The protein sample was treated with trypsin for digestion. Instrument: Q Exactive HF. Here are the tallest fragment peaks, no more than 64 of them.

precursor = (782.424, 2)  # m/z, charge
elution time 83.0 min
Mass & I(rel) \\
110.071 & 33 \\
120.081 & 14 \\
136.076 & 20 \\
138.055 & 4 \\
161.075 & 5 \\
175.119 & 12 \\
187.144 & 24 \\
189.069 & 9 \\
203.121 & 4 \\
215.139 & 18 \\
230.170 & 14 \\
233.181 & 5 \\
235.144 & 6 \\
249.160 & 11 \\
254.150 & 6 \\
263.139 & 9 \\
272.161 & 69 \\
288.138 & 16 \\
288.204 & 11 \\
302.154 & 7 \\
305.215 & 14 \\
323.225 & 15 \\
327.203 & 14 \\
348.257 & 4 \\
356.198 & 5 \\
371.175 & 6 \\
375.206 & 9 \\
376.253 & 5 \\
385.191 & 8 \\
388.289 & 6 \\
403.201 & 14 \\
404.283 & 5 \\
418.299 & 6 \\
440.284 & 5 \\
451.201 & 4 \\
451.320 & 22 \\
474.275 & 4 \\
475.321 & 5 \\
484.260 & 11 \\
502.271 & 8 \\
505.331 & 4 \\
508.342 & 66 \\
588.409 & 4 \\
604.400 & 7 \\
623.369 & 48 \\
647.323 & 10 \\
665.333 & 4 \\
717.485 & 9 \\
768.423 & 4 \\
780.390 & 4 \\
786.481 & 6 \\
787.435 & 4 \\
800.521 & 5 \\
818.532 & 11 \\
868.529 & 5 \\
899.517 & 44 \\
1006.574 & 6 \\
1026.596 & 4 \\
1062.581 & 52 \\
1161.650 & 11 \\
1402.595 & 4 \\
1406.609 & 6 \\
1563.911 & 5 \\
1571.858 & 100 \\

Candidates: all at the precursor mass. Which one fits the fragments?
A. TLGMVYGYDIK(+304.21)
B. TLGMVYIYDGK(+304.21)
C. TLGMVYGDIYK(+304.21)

Option B. Ion matches (b and y): 9 for A, 11 for B and 9 for C.

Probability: 99%
Fragment matches: 136.076 imm Y; 161.075 int GM-CO; 187.144 a2+; 189.069 int GM; 215.139 b2+; 235.144 int VY-CO; 254.150 b3-H2O+; 263.139 int VY; 272.161 b3+; 288.138 int GMV; 302.154 int LGM; 305.215 intact tag; 375.206 a4+; 385.191 b4-H2O+; 403.201 b4+; 451.201 int GMVY; 451.320 y1+; 474.275 a5+; 484.260 b5-H2O+; 502.271 b5+; 508.342 y2+; 623.369 y3+; 647.323 b6-H2O+; 665.333 b6+; 768.423 y4-H2O+; 899.517 y5+; 1062.581 y6+; 1161.650 y7+